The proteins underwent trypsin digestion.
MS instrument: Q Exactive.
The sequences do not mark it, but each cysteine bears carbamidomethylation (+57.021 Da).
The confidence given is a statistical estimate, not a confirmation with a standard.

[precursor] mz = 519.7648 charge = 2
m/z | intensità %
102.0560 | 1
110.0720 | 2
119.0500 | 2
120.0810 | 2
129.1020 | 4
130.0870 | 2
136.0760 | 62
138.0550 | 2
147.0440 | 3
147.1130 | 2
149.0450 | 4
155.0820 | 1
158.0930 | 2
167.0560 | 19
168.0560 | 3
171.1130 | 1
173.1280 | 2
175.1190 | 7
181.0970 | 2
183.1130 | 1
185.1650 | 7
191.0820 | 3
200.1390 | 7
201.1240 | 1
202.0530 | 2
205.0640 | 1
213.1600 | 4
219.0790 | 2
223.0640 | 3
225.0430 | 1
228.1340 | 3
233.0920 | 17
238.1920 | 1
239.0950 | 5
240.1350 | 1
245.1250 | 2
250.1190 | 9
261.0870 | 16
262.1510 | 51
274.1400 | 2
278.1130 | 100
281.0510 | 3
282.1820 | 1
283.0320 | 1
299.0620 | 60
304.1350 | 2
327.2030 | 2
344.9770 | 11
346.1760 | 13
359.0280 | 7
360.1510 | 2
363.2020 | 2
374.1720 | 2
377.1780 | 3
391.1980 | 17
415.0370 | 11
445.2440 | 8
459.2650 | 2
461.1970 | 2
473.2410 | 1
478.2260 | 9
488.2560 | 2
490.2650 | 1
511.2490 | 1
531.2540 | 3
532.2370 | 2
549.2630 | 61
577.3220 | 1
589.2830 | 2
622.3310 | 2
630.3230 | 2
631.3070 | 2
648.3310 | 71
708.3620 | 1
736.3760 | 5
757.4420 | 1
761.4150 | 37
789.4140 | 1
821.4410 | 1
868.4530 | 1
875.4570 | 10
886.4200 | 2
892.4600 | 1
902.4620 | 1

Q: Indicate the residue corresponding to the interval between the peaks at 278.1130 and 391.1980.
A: For a gap of 113.0850, the match is leucine or isoleucine (L/I), with residue mass 113.0841.

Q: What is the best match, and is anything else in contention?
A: YNIVATDSR (confident)

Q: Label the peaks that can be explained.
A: y1 (175.12); y2 (262.15); y3 (377.18); y4 (478.23); y5 (549.26); y6 (648.33); y7 (761.42); y8 (875.46); b2 (278.11); b3 (391.20); b4 (490.27); y1-NH3 (158.09); y2-NH3 (245.13); y3-NH3 (360.15); y4-NH3 (461.20); y5-H2O (531.25); y5-NH3 (532.24); y6-H2O (630.32); y6-NH3 (631.31); b2-NH3 (261.09); b3-NH3 (374.17); b4-NH3 (473.24); a2 (250.12); a3 (363.20); prec-NH3++ (511.25); internal VA (171.11); internal IV-CO (185.17); internal NI-CO (200.14); internal IV (213.16); internal NI (228.13); internal NIV (327.20); immonium Y (136.08)

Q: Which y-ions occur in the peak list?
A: y1, y2, y3, y4, y5, y6, y7 and y8.